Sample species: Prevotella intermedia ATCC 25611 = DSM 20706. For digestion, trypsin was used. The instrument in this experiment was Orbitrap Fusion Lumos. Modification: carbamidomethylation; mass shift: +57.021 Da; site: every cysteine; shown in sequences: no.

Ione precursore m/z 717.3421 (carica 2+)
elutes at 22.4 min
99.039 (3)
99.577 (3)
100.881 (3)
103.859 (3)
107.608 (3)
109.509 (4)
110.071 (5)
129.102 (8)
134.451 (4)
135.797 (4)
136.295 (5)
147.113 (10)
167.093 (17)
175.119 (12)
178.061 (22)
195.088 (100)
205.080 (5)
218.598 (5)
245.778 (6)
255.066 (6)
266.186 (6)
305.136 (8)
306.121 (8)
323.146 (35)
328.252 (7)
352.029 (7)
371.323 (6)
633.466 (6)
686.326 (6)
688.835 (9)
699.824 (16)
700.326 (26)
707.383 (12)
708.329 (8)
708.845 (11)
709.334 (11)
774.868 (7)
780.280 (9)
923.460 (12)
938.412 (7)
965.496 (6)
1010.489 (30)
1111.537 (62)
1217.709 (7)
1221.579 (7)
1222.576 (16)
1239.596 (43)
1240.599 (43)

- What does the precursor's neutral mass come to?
  Result 1432.670 Da; calc: (m/z − 1.00728) × 2.

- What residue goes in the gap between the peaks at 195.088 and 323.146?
  Spacing 128.058 -> glutamine (Q), residue mass 128.059.

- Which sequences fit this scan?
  {"GHQTSSEGSFQIR": "very high"}

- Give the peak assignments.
  y1 (175.119); y6 (707.383); y8 (923.460); y9 (1010.489); y10 (1111.537); y11 (1239.596); y12(2+) (688.835); b2 (195.088); b3 (323.146); y11-H2O (1221.579); y11-NH3 (1222.576); b3-H2O (305.136); b3-NH3 (306.121); a2 (167.093); imm H (110.071); y11 13C (1240.599)

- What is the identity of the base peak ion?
  m/z 195.088 is due to b2, that is, the first 2 residues (GH), charge 1+.